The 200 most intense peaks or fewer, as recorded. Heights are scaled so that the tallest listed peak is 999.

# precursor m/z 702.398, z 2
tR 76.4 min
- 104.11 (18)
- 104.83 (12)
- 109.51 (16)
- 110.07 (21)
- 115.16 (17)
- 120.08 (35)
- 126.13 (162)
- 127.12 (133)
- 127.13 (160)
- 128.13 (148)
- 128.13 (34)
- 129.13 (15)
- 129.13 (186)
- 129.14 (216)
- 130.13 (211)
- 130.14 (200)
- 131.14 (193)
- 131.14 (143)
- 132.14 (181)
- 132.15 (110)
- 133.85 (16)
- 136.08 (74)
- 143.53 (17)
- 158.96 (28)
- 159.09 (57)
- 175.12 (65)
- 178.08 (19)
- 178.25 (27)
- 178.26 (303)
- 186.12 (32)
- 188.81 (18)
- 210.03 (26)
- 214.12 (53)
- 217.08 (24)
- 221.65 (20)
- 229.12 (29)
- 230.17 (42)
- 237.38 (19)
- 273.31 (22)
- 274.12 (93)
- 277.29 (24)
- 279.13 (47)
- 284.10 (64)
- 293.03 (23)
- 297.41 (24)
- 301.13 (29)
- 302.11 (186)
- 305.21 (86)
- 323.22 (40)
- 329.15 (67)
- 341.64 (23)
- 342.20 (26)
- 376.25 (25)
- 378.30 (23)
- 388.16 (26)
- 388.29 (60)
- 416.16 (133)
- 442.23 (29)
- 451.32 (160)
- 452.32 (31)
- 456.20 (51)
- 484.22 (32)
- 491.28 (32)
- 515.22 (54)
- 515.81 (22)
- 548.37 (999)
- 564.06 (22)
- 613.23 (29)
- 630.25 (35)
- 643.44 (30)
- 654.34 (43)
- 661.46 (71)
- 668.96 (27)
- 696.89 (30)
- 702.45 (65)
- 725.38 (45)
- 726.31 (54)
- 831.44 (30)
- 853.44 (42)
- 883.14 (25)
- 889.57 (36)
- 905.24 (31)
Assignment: DWNVDLIPK[+304.2071], probability 0.99
Calculated monoisotopic mass: 1402.7781 Da
Explained intensity: 73%
Measured neutral mass: 1402.781 Da
Order not fixed by the main ion series: D1-W2
Peak annotations:
y2	548.37
tag reporter	129.14
tag reporter	130.13
tag reporter	130.14
tag reporter	131.14
tag reporter	129.13
b2	302.11
tag reporter	132.14
tag reporter	126.13
y1	451.32
tag reporter	127.13
tag reporter	128.13
tag reporter	131.14
tag reporter	127.12
b3	416.16
tag reporter	132.15
a2	274.12
whole tag	305.21
y3	661.46
internal NVD	329.15
b2-H2O	284.10
imm. W	159.09
b6-NH3	726.31
b4	515.22
internal NV	214.12
y5	889.57
b5	630.25
tag reporter	128.13
internal NV-CO	186.12
y1 M+1	452.32
y3-H2O	643.44
internal DL	229.12
b5-NH3	613.23
internal WN	301.13
internal NVDL	442.23
a3	388.16
internal DLI	342.20
tag reporter	129.13

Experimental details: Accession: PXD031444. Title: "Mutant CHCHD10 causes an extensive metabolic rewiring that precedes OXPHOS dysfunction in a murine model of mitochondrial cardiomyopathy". The sample originates from Mus musculus. Experimental condition: material: heart. Protein digestion was performed with trypsin. Mass spectrometer: Orbitrap Fusion Lumos. Fragmentation method: HCD.